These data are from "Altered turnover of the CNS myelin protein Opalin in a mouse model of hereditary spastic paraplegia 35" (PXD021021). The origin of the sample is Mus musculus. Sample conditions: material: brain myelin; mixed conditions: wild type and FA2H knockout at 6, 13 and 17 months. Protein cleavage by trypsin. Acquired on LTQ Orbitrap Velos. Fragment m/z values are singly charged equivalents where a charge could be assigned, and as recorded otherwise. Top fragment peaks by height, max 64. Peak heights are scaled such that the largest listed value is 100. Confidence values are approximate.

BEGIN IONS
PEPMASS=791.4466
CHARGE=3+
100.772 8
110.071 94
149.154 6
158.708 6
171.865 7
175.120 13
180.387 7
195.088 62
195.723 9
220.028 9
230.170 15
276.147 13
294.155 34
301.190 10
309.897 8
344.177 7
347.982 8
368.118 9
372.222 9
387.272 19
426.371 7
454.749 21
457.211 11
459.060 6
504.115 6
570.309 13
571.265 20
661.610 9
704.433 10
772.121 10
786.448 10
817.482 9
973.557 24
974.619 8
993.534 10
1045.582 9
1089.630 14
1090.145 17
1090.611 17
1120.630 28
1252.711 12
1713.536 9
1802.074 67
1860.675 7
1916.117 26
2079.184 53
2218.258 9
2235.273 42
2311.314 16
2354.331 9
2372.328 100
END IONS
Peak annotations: y(1) +R (175.120) | y(3) +IV (387.272) | y(7) (817.482) | y(9) +GV (973.557) | y(10) +F (1120.630) | y(14) (1802.074) | y(15) +N (1916.117) | y(16) +Y (2079.184) | y(17)++ +V (1089.630) | y(18) +G (2235.273) | b(2) +HG (195.088) | b(3) +V (294.155) | b(4) +Y (457.211) | b(5) +N (571.265) | b(8)++ +PNK[TMT6plex] (570.309) | b(9) +I (1252.711) | b(16)++ (993.534) | y(18)-NH3 (2218.258) | b(3)-H2O (276.147) | b(18)-H2O++ (1090.611) | precursor (2372.328) | immonium H (110.071) | intact tag (230.170)
Possible identities:
* HGVYNPNK[TMT6plex]IFGVTTLDIVR (prob. 99%)
Elemental formula: C106[13C]4H175N28[15N]O29 | Monoisotopic mass: 2371.3215 Da | Share of listed intensity explained: 73% | Cleavages seen: 11 of 18 | From protein: Malate dehydrogenase, mitochondrial (Mdh2, P08249) | Taxon: Mus musculus | Measured neutral mass: 2371.318 Da